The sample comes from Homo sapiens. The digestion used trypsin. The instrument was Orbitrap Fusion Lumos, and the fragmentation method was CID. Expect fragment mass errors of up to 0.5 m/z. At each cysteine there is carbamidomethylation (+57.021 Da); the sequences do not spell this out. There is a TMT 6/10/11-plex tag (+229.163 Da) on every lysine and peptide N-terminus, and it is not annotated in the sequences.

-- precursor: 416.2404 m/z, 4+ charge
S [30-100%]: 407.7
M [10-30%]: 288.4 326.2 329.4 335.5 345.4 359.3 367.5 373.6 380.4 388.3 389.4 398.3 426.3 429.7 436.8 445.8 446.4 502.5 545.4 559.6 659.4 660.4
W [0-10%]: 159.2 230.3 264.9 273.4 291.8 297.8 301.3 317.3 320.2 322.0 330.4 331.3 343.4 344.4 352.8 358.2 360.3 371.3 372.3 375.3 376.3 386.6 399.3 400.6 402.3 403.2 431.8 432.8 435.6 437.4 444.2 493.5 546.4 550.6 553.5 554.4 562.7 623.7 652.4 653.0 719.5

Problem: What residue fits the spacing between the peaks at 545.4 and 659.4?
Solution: The gap is 114.0, which matches asparagine (N), residue mass 114.0.

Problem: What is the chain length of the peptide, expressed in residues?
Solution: Its length is 12 residues.

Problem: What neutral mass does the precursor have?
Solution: M = (m/z − 1.00728) × 4 = 1660.932 Da.

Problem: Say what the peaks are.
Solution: 288.4 [y2] | 359.3 [y3] | 545.4 [y4] | 659.4 [y5] | 445.8 [b6 2+] | 502.5 [b7 2+] | 559.6 [b8 2+] | 436.8 [b6-H2O 2+] | 550.6 [b8-H2O 2+] | 159.2 [imm. W] | 360.3 [y3 isotope] | 546.4 [y4 isotope] | 660.4 [y5 isotope]

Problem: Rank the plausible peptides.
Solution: HTATHLLNWALR - confident, 98%

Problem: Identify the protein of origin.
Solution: Alanine--tRNA ligase, mitochondrial (AARS2, Q5JTZ9), residues 632 to 643.

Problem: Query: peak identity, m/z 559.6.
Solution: The annotation at m/z 559.6 is b8 2+, which stands for the first 8 residues (HTATHLLN), charge 2+.

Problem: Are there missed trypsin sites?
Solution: Zero.

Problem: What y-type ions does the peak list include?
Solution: y2, y3, y4 and y5.